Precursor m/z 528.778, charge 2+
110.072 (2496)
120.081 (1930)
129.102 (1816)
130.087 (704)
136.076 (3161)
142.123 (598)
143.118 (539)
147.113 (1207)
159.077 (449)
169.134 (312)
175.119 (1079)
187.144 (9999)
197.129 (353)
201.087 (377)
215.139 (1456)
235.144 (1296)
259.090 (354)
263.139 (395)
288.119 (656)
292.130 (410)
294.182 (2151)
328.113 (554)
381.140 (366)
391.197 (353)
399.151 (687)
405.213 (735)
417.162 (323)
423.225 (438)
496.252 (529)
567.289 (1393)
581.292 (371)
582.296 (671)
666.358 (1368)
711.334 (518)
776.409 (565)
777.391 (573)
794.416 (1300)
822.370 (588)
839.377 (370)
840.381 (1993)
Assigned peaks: 175.119 is y1, 496.252 is y4, 567.289 is y5, 666.358 is y6, 794.416 is y7, 263.139 is b2, 391.197 is b3, 776.409 is y7-18, 777.391 is y7-17, 235.144 is a2, 136.076 is immonium Y
Top hit: VYQVASYAR - 99%
Molecular formula: C48H73N13O14 | Calculated monoisotopic mass: 1055.5400 Da | Intensity explained: 26% | Neutral mass: 1055.541 Da | Residues whose order the peaks leave open: V1-Y2, S6-A8

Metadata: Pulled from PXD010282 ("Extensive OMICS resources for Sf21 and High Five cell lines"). The study covers Spodoptera frugiperda and Trichoplusia ni. The digest was prepared with trypsin. Fragment m/z values are singly charged equivalents where a charge could be assigned, and as recorded otherwise.